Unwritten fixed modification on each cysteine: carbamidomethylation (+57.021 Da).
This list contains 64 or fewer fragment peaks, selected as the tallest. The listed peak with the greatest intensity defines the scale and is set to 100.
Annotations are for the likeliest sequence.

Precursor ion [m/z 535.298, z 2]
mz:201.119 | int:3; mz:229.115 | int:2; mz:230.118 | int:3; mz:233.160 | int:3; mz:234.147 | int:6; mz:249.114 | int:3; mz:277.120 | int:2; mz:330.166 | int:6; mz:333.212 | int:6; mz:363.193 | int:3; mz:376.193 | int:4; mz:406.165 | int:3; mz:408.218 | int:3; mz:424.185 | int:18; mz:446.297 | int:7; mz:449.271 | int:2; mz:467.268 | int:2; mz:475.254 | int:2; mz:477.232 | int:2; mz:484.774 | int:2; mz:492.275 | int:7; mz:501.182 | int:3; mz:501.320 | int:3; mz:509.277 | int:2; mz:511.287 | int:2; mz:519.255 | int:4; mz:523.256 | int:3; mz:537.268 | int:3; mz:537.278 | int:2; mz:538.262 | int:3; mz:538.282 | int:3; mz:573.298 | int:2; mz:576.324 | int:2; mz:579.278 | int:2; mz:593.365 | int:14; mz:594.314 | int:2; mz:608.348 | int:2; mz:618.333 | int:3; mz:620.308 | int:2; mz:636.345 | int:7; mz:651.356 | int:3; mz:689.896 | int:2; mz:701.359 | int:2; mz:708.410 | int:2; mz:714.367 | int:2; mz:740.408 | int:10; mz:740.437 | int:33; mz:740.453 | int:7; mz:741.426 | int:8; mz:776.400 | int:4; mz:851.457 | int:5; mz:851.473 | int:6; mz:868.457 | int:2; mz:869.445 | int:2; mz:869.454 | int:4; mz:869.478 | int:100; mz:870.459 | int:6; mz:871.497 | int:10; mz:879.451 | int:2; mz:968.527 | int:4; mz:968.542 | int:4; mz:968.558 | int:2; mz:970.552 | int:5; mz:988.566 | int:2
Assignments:
234.147: y2 +SK
333.212: y3 +V
446.297: y4 +L
593.365: y5 +F
740.437: y6 +F
869.478: y7 +E
968.542: y8 +V
484.774: y8(2+)
201.119: b2 +TV
330.166: b3 +E
477.232: b4 +F
851.473: y7-H2O
277.120: internal EF
424.185: internal EFF
523.256: internal VEFF
537.268: internal EFFL
Sequence: TVEFFLVSK - 99%
PTMs: none
Molecular formula: C52H80N10O14
Explained intensity: 57%
Backbone bonds with an ion: 7 of 8
From protein: DUF11 domain-containing protein (NEF87_004105, A0ABY6HWE5)
Protein's organism: Candidatus Lokiarchaeum

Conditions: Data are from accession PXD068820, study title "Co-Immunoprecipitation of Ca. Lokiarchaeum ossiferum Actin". The sample is from Candidatus Lokiarchaeum ossiferum. The sample: material: formaldehyde-crosslinked cell lysate; treatment: anti-Lokiactin antibody pull-down; extract: immunoprecipitation, on-bead digest. Enzyme: trypsin. Spectra were acquired on timsTOF HT.